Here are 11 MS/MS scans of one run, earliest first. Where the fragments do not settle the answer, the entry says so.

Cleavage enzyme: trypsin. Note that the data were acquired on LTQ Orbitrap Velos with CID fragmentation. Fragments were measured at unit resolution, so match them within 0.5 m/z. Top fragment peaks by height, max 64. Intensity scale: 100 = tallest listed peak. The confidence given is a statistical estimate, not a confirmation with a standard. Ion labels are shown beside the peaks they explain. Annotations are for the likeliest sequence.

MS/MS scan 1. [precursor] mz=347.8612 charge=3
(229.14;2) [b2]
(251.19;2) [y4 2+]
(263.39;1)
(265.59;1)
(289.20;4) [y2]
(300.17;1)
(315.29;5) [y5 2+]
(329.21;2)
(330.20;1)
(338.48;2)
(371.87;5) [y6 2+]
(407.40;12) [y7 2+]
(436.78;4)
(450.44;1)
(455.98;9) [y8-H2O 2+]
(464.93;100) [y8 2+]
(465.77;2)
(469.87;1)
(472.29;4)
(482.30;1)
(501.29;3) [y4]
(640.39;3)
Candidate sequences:
- LN[Deamidated]ALKPDNR (very strong)
Mods: deamidation on N2
Molecular formula: C44H76N14O15
Precursor error: +0.3 ppm
Matched intensity: 85%
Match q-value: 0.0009
Residues the ladder does not order: P6-D7, N8-R9

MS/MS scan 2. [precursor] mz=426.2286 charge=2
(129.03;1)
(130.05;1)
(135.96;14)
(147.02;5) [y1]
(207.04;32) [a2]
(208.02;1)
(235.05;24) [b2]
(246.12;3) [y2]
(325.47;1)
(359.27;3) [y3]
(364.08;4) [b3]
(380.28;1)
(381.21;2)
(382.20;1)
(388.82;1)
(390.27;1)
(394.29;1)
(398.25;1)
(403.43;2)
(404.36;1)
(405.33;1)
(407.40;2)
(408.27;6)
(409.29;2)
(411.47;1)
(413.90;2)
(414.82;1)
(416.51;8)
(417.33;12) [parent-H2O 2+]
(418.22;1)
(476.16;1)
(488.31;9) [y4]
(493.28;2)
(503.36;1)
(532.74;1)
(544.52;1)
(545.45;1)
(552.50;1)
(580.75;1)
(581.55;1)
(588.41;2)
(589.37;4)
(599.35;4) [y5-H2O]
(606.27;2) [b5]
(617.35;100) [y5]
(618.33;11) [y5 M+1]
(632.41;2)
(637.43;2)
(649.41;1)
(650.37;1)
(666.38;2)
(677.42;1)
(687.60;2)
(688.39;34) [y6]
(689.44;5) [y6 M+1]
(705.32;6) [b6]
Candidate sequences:
- YAEELVK (strong)
Mods: none
Molecular formula: C39H62N8O13
Precursor error: -1.2 ppm
Matched intensity: 75%
Residues the ladder does not order: none

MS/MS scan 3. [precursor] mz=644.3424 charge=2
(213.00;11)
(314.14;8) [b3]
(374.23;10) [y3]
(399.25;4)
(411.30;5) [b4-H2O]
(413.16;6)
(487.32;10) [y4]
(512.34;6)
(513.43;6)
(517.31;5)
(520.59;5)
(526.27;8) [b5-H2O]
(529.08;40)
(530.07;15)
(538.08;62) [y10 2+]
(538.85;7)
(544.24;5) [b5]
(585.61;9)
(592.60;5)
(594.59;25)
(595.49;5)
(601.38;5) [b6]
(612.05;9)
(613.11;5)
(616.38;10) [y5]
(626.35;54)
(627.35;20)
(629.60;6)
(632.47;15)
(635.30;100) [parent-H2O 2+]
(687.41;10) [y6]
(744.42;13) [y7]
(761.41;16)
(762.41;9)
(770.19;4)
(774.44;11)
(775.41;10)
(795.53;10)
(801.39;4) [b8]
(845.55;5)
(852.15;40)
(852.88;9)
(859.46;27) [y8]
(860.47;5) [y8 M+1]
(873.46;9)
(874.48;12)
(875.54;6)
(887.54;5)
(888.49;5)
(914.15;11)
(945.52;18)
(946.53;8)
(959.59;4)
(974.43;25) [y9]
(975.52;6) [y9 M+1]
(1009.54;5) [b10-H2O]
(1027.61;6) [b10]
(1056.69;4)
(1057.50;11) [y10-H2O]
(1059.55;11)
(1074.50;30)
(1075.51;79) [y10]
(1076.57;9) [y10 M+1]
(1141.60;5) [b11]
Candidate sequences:
- VLTDN[Deamidated]GAEILNK (very strong)
Mods: deamidation on N5
Molecular formula: C55H94N14O21
Precursor error: -1.2 ppm
Matched intensity: 46%
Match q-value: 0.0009
Residues the ladder does not order: V1-L2

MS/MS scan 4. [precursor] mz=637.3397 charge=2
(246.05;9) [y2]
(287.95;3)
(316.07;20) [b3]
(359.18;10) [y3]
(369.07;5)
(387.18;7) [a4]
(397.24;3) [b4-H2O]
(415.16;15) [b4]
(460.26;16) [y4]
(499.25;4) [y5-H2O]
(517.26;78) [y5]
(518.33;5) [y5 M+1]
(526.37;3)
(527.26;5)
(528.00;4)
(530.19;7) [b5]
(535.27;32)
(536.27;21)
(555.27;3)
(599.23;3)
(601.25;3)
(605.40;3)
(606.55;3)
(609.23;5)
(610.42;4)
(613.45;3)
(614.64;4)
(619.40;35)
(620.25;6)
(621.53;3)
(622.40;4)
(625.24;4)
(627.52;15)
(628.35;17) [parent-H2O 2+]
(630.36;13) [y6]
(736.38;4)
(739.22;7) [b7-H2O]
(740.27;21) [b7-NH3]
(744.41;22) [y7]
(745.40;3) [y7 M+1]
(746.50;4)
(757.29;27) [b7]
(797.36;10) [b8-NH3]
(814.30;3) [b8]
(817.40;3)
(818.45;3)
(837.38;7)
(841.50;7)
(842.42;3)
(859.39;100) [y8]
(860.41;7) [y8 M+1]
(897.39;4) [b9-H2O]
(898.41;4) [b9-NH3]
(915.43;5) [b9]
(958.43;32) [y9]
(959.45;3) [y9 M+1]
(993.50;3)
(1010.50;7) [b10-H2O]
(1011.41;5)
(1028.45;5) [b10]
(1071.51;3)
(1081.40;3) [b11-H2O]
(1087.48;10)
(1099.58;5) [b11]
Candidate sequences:
- SDLVN[Deamidated]NLGTIAR (very strong)
Mods: deamidation on N5
Molecular formula: C53H92N16O20
Precursor error: -2.0 ppm
Matched intensity: 68%
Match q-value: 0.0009
Residues the ladder does not order: S1-L3

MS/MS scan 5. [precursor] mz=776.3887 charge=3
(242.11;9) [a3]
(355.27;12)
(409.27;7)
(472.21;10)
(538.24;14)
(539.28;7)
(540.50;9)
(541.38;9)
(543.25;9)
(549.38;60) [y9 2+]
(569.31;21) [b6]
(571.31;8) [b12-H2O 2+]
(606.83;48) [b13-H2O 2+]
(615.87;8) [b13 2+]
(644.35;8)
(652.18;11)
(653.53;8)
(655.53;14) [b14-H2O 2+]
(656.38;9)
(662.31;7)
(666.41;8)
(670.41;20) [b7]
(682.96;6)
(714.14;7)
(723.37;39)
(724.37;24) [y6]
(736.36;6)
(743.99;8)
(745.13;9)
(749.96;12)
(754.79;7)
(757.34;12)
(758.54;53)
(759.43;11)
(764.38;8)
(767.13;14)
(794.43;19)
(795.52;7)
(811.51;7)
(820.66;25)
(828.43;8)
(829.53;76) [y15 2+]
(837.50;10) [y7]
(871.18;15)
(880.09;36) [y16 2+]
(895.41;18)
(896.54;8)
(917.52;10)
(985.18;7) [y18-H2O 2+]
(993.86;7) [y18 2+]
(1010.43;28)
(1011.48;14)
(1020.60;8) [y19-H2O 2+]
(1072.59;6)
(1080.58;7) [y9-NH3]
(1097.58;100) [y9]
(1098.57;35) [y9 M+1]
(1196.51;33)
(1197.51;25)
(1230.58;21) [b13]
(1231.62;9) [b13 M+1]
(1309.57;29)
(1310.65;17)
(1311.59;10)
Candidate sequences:
- VAVAN[Deamidated]ITPGSM[Oxidation]TAPYLNTQSFK (moderate)

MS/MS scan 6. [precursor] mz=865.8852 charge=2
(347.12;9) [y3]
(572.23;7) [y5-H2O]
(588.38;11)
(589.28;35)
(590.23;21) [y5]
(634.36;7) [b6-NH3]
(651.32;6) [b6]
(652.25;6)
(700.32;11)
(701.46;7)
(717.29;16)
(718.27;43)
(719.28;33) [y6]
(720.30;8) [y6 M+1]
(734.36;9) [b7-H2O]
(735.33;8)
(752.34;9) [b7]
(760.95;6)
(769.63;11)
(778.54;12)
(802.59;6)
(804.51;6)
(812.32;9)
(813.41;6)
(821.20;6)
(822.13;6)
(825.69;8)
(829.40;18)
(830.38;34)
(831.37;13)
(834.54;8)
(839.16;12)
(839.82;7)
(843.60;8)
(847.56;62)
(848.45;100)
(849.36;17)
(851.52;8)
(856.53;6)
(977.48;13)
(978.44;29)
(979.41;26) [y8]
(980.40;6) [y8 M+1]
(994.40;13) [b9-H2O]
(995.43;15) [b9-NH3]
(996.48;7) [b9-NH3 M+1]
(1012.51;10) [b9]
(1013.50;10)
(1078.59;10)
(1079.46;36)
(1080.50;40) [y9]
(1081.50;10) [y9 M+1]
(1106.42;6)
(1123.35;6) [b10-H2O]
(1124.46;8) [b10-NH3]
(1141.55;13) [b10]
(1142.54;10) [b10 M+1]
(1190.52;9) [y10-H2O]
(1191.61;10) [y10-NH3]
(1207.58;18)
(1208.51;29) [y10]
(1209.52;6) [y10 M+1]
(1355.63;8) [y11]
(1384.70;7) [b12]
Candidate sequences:
- SSNSFQTLFENQ[Deamidated]N[Deamidated]GR (weak)
- SSNSFQTLFEN[Deamidated]QN[Deamidated]GR (very weak)
These differ only in where the modification sits.

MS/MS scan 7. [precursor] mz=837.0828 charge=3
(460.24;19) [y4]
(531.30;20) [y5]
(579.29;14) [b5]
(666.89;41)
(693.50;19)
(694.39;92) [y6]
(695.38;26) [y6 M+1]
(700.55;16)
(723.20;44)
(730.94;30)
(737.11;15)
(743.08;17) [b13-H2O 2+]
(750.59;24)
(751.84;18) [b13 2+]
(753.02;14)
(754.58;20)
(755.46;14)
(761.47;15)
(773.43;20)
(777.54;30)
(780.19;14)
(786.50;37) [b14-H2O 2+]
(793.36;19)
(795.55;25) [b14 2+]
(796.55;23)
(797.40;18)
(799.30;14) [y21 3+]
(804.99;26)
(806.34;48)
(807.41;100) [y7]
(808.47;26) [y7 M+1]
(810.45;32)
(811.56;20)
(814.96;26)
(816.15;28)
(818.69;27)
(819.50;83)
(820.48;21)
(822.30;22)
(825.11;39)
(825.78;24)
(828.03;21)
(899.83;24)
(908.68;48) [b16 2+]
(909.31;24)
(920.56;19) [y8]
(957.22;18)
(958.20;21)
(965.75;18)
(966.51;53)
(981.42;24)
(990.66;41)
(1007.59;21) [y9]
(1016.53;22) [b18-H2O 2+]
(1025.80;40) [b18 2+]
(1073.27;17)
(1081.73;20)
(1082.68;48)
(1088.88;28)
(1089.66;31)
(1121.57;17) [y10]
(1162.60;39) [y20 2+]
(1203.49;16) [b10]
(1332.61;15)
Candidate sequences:
- NAM[Oxidation]FVPHYNLNANSIIYALN[Deamidated]GR (strong)
Mods: oxidation on M3 and deamidation on N20
Molecular formula: C112H169N31O33S
Precursor error: +1.8 ppm
Matched intensity: 35%
Residues the ladder does not order: M3-V5, P6-L10, N11-A12, L19-R22

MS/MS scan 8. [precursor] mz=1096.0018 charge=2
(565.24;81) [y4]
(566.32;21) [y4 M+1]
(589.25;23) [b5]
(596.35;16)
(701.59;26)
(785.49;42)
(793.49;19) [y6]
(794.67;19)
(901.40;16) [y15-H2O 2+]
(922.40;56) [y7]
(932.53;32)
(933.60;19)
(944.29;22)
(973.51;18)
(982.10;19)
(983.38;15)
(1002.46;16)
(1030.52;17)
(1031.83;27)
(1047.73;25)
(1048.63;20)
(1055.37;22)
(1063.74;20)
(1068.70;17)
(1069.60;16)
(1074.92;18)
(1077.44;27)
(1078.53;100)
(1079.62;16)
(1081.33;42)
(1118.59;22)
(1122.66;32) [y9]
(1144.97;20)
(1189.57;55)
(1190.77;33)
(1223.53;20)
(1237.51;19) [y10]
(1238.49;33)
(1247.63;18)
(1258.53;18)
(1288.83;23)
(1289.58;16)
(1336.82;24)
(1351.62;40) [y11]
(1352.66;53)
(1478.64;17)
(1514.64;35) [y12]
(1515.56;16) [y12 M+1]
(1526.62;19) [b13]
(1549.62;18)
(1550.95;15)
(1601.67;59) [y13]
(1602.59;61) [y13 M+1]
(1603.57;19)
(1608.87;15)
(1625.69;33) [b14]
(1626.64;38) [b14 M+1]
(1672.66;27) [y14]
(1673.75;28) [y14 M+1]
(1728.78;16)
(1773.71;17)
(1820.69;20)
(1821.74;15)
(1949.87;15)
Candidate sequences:
- LQEFASYNDSLEEVFENR via the M+1 peak (strong)
Mods: none
Molecular formula: C96H140N24O35
Matched intensity: 36%
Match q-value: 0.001
Residues the ladder does not order: L1-F4, S10-L11, F15-R18

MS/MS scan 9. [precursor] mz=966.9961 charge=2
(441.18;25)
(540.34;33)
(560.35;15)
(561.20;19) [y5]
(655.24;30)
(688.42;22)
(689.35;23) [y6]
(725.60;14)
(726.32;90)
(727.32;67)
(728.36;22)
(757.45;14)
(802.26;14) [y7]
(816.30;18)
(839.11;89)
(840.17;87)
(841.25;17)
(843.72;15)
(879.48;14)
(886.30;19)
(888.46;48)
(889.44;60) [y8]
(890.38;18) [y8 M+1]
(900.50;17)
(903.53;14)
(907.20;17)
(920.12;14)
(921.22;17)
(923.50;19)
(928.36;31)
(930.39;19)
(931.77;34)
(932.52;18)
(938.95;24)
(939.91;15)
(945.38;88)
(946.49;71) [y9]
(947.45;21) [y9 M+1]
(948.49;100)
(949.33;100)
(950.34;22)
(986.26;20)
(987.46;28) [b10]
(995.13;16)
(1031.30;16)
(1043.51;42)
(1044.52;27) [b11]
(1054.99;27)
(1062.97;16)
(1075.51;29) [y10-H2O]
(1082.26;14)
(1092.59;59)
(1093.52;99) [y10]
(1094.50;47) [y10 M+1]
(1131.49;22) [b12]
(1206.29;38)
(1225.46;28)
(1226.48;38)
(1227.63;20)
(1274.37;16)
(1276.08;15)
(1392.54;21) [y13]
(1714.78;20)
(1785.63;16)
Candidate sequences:
- EVAAAVDAIFGSIQDN[Deamidated]LAK (weak)
- EVAAAVDAIFGSIQ[Deamidated]DNLAK (very weak)
These differ only in where the modification sits.

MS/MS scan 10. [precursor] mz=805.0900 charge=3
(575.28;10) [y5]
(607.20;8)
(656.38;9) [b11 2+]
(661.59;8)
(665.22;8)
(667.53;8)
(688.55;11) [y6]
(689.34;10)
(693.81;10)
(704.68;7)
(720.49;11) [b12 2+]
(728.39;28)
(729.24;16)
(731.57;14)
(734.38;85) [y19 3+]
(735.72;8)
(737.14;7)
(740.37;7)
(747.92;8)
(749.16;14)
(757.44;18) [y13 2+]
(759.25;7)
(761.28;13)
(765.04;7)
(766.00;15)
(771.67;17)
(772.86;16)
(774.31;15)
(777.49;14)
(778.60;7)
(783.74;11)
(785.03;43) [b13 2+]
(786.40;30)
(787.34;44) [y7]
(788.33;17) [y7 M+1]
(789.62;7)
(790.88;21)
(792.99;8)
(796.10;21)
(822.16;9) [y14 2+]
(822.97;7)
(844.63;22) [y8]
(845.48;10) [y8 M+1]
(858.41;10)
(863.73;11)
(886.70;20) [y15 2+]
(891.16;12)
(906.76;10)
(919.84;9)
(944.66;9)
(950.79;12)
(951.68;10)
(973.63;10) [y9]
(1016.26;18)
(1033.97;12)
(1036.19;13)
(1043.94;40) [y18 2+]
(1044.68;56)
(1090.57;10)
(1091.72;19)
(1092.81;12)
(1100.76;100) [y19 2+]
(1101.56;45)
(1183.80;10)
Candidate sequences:
- VLLGEEEEQRQQEGVIVELSK via the M+1 peak (weak)
- VLLGEEEEQRQQ[Deamidated]EGVIVELSK (very weak)
- VLLGEEEEQRQ[Deamidated]QEGVIVELSK (very weak)
- VLLGEEEEQ[Deamidated]RQQEGVIVELSK (very weak)

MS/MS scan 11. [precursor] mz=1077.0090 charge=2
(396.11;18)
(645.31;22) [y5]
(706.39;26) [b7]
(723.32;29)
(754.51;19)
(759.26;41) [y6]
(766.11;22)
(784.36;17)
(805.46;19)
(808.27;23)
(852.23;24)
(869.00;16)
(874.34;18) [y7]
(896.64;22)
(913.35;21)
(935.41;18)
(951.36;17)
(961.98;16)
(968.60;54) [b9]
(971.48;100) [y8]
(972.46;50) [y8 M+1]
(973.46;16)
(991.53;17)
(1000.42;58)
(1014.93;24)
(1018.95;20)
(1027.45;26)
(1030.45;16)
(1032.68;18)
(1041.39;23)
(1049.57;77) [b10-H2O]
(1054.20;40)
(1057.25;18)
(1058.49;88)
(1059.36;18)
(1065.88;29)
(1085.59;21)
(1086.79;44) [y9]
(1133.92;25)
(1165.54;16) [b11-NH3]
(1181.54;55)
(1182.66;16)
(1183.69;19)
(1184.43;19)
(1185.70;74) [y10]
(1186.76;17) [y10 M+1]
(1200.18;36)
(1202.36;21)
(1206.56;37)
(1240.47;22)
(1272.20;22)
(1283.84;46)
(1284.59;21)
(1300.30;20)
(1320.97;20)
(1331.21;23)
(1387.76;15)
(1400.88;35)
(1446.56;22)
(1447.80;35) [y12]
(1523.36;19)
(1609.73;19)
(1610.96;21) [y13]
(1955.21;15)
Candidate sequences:
- VPSGTTYYVVN[Deamidated]PDNNENLR (strong)
Mods: deamidation on N11
Molecular formula: C93H141N25O34
Precursor error: -1.8 ppm
Matched intensity: 32%
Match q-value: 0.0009
Residues the ladder does not order: V1-T6, Y8-V9, N15-R19